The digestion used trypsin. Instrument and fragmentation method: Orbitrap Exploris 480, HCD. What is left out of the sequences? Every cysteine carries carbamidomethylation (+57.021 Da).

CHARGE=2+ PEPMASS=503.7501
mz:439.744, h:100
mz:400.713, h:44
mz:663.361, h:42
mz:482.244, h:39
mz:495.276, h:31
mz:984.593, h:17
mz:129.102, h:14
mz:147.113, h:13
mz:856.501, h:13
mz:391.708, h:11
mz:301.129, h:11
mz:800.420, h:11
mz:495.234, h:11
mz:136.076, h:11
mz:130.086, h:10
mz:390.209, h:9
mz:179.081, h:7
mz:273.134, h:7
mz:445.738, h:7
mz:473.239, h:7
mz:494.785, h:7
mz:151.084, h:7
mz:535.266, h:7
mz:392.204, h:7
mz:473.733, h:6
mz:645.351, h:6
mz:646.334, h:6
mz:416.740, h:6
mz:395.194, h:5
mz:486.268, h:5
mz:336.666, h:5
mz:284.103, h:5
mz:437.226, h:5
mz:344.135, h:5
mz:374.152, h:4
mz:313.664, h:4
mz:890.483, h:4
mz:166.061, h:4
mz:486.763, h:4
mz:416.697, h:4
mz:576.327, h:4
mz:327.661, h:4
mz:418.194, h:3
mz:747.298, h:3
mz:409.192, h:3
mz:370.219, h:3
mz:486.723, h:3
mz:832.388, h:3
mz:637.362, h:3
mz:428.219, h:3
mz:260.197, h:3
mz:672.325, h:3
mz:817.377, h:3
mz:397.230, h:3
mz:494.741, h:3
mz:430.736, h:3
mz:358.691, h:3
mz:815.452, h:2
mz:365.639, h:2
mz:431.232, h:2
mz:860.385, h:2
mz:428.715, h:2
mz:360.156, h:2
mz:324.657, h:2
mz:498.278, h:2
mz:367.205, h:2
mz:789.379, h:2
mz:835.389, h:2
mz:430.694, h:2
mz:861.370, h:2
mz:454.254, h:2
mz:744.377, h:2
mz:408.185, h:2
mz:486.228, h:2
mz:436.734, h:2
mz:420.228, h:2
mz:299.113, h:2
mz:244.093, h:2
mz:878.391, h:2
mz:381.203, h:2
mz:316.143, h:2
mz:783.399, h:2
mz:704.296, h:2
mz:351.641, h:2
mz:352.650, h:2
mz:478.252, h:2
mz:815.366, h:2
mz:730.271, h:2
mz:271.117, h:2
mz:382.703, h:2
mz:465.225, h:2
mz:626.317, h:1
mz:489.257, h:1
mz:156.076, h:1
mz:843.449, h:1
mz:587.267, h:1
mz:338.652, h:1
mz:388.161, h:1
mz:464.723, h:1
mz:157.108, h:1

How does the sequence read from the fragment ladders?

From precursor m/z 503.7501 and charge 2+, the neutral mass comes to 1005.486 Da.

The y ladder begins at 19.018 (water plus a proton) and is read from the C-terminus:
y1 147.113: +128.095 = K
y2 260.197: +113.084 = L/I
y3 420.228: +160.031 = C(+57.02)
y4 576.327: +156.099 = R
y5 663.361: +87.034 = S
y6 800.420: +137.059 = H
Delta mass, final y ion to intact peptide (MH+): 206.07 = Y with the terminal +43.01

b series, reading in from the N-terminus, initial value a proton (1.007):
b ion 344.135: +343.128 = residues not identified by this step
b ion 587.267: +243.132 = a gap that fits D + K, or R + S (order open)
b ion 747.298: +160.031 = C(+57.02)
b ion 860.385: +113.087 = L/I
From the end of the b ladder to the whole peptide (MH+, less water): 128.10 = K

Matched peptide: [+43.0058]-YHSRCLK. Calculated mass: 1005.481 Da. Note that the steps do not separate L from I.

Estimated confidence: fairly high
Peak labels: 147.113 y1; 260.197 y2; 420.228 y3; 576.327 y4; 663.361 y5; 800.420 y6; 400.713 y6^2; 344.135 b2; 587.267 b4; 747.298 b5; 374.152 b5^2; 860.385 b6; 430.694 b6^2; 129.102 y1-H2O; 130.086 y1-NH3; 645.351 y5-H2O; 646.334 y5-NH3; 783.399 y6-NH3; 391.708 y6-H2O^2; 392.204 y6-NH3^2; 730.271 b5-NH3; 365.639 b5-NH3^2; 179.081 a1; 316.143 a2; 832.388 a6; 494.741 precursor-H2O^2; 495.234 precursor-NH3^2; 136.076 imm Y